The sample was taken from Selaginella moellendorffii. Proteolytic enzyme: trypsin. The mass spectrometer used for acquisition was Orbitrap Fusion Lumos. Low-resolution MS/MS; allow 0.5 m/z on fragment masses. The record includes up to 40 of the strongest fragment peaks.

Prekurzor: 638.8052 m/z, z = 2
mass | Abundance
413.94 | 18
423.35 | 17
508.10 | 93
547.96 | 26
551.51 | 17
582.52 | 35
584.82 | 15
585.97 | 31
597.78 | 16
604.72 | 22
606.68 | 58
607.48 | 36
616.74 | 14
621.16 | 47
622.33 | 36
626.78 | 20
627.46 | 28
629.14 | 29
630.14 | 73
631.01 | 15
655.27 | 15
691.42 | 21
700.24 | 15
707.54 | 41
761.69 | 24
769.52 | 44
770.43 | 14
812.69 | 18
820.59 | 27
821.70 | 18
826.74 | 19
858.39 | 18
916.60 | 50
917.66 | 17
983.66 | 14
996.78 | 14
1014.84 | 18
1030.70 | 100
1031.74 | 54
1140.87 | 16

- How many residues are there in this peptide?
  10 residues long.

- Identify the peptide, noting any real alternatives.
  M[+15.9949]VNFFAQEFK
Assignment confidence: 0.99
Competing matches: none

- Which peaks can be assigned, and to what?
  y3 at 423.35 | y4 at 551.51 | y6 at 769.52 | y7 at 916.60 | y8 at 1030.70 | b4 at 508.10 | b5 at 655.27 | b8 at 983.66 | prec-18^2+ at 630.14 | y6 isotope at 770.43 | y7 isotope at 917.66 | y8 isotope at 1031.74